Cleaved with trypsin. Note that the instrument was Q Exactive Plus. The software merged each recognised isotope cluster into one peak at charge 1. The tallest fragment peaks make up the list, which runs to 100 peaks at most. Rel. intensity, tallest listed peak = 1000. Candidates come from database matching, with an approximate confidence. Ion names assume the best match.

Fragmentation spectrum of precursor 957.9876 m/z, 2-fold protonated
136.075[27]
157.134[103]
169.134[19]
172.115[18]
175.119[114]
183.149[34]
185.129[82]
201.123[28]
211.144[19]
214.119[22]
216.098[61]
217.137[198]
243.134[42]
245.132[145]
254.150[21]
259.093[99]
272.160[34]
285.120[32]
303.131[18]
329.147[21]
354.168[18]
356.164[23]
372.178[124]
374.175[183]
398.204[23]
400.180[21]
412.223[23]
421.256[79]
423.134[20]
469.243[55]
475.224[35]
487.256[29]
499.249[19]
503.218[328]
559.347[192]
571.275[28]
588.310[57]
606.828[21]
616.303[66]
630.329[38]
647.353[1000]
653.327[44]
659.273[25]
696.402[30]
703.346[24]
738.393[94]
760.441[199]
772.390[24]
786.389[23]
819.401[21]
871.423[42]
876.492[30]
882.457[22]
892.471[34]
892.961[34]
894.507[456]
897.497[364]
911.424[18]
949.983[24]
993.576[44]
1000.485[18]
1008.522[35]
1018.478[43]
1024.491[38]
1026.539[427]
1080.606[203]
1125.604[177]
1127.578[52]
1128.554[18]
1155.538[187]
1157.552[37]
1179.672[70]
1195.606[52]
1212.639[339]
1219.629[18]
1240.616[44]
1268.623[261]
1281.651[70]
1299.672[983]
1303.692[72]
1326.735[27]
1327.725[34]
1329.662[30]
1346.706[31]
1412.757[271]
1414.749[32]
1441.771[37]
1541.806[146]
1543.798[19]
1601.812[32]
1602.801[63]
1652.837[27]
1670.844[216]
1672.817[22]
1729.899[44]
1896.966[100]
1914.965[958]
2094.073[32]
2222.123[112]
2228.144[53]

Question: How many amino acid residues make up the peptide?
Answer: Residue count: 16.

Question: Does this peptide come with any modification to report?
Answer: No, none.

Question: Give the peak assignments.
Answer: y(1) +R 175.119 | y(3) +FV 421.256 | y(5) +PE 647.353 | y(6) +I 760.441 | y(7) +H 897.497 | y(8) +E 1026.539 | y(9) +V 1125.604 | y(10) +S 1212.639 | y(10)(2+) 606.828 | y(11) +S 1299.672 | y(12) +I 1412.757 | y(13) +E 1541.806 | y(14) +E 1670.844 | y(15)(2+) +L 892.471 | b(2) +ML 245.132 | b(3) +E 374.175 | b(4) +E 503.218 | b(5) +I 616.303 | b(9) 1018.478 | b(10) +H 1155.538 | b(11) +I 1268.623 | y(5)-NH3 630.329 | y(8)-H2O 1008.522 | y(10)-NH3 1195.606 | y(11)-H2O 1281.651 | y(14)-H2O 1652.837 | b(3)-H2O 356.164 | b(8)-H2O 871.423 | a(2) 217.137 | a(4) 475.224 | a(5) 588.310 | a(11) 1240.616 | prec 1914.965 | internal IP-CO 183.149 | internal IS 201.123 | internal IP 211.144 | internal LE 243.134 | internal EE 259.093 | internal LEE-H2O 354.168 | internal LEE 372.178 | internal IPEF 487.256 | y(15)(2+)+i 892.961

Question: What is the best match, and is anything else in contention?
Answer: MLEEISSVEHIPEFVR
Certainty: very high
Other possibilities: -